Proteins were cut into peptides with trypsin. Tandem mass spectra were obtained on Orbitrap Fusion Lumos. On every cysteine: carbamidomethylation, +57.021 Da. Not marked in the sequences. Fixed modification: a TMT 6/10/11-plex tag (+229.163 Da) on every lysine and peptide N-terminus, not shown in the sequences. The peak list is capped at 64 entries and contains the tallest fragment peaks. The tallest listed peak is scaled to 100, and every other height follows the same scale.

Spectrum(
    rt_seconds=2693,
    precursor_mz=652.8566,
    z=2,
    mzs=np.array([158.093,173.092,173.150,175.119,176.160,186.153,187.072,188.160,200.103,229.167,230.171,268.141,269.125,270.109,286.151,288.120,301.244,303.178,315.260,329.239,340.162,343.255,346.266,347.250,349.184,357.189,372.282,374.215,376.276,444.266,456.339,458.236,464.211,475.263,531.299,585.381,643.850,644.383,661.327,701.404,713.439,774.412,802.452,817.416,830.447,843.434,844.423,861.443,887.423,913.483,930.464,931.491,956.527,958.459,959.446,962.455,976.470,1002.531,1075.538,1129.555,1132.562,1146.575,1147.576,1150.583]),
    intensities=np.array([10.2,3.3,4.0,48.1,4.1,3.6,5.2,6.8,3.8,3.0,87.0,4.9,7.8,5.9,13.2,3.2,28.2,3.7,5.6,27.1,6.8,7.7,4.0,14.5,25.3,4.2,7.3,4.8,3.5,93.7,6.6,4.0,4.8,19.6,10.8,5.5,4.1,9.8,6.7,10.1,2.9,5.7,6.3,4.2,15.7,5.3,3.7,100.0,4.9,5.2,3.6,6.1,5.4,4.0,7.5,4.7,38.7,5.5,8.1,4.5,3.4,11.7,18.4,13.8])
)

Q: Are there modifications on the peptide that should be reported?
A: Yes, it carries deamidation on N2.

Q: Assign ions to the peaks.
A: [(158.09, "y1-NH3"), (173.09, "internal-TA"), (175.12, "y1"), (187.07, "internal-GE"), (200.10, "internal-AQ"), (230.17, "tag ion"), (270.11, "internal-GET-H2O"), (286.15, "y2-NH3"), (288.12, "internal-GET"), (301.24, "a1"), (303.18, "y2"), (329.24, "b1"), (357.19, "y3-NH3"), (374.22, "y3"), (444.27, "b2"), (458.24, "y4-NH3"), (475.26, "y4"), (531.30, "b3"), (643.85, "precursor-H2O++"), (644.38, "b4"), (661.33, "y6"), (701.40, "b5"), (774.41, "y7"), (802.45, "a6"), (830.45, "b6"), (843.43, "y8-H2O"), (844.42, "y8-NH3"), (861.44, "y8"), (913.48, "b7-H2O"), (931.49, "b7"), (958.46, "y9-H2O"), (959.45, "y9-NH3"), (976.47, "y9"), (1002.53, "b8")]

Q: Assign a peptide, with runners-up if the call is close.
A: VN[Deamidated]SLGETAQR
Assignment confidence: confident
Also possible: none found

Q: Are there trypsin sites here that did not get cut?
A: No.

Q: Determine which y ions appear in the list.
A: y1, y2, y3, y4, y6, y7, y8 and y9.

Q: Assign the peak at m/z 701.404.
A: At m/z 701.404 the ion is b5, which denotes the first 5 residues (VNSLG), charge 1+.

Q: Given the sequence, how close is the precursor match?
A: Against the calculated m/z of 652.8540, the error is +4.0 ppm.